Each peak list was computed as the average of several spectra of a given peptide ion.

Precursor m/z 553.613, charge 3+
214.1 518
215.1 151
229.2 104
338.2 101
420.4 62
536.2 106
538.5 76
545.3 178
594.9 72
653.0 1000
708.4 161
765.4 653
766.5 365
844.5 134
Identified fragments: 653.0 -> y11 2+, 765.4 -> y13 2+ +LL, 338.2 -> b3-NH3, 214.1 -> a2, 536.2 -> y9-NH3 2+ or y9-H2O 2+
Ranking:
  QLLTDNM[Oxidation]DILHAMK - doubtful, 35%
  QLLTDNMDILHAM[Oxidation]K - doubtful, 25%
Too few site-determining ions to place the modification firmly.

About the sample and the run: The sample originates from Escherichia coli. For these spectra the fragmentation method was HCD. Fragment tolerance: 0.5 m/z.